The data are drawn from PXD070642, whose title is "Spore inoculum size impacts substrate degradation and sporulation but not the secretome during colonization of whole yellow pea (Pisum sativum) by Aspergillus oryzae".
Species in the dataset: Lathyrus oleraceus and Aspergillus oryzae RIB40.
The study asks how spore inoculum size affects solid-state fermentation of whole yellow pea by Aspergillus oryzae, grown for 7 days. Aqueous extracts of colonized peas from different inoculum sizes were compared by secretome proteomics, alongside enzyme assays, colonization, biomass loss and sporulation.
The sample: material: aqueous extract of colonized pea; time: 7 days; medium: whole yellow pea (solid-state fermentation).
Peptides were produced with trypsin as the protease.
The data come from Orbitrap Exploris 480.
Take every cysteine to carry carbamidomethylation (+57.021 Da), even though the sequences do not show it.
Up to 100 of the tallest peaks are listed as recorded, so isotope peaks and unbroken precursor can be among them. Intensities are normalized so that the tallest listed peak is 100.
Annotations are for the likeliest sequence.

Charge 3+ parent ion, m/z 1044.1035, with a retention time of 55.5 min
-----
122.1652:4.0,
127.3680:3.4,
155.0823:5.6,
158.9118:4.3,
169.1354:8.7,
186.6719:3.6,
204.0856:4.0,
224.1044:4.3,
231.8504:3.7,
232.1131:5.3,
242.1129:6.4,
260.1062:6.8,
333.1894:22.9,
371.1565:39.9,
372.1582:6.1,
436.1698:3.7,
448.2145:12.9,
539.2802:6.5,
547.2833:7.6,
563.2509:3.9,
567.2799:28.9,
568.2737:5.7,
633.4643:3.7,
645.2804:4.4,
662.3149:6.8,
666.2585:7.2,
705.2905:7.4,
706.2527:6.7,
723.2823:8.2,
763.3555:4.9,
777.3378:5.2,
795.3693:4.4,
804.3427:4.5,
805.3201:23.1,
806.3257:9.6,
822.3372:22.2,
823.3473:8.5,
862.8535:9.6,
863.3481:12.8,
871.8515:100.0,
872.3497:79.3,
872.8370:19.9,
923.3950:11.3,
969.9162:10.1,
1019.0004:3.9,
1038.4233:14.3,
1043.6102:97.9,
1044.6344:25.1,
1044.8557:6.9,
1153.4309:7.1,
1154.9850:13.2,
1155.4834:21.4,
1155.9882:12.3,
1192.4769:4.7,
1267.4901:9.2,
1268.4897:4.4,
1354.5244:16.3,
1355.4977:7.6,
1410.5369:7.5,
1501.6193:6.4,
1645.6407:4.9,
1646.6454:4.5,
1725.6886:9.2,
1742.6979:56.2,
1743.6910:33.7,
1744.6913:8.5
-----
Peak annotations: 155.0823 is int PG, 224.1044 is int PGS-H2O, 232.1131 is a2, 242.1129 is int PGS, 260.1062 is b2, 333.1894 is y3, 371.1565 is int PSAD, 372.1582 is int PSAD 13C, 448.2145 is y4, 547.2833 is y5, 567.2799 is int PSADPV, 645.2804 is y6-NH3, 662.3149 is y6, 666.2585 is b5, 706.2527 is b6-NH3, 723.2823 is b6, 763.3555 is y7, 804.3427 is b7-H2O, 805.3201 is b7-NH3, 806.3257 is b7-NH3 13C, 822.3372 is b7, 823.3473 is b7 13C, 862.8535 is y16-H2O++, 863.3481 is y16-NH3++, 871.8515 is y16++, 872.3497 is y16++ 13C, 923.3950 is y8, 969.9162 is y18++, 1038.4233 is y9, 1153.4309 is y10, 1154.9850 is y22++, 1155.4834 is y22++ 13C, 1155.9882 is y22++ 13C2, 1192.4769 is b11, 1267.4901 is y11, 1268.4897 is y11 13C, 1354.5244 is y12, 1501.6193 is y13, 1645.6407 is y15, 1646.6454 is y15 13C, 1725.6886 is y16-NH3, 1742.6979 is y16, 1743.6910 is y16 13C, 1744.6913 is y16 13C2
Proposed peptide: CVENYGVPSADPVPGSFSNDDCTDVDGTR (near certain, 99%)
Modifications: only the fixed ones | Elemental formula: C128H192N36O52S2 | Precursor error: -1.3 ppm | Matched intensity: 74% | Bond coverage: 18 of 28 | Protein match: DNA, SC113 (AO090120000454, Q2U5Y7) | Protein's organism: Aspergillus oryzae | Precursor neutral mass: 3129.289 Da | Stretches of unproven order: C1-V2, E3-Y5, P8-D11, P12-V13, G15-S16, G27-R29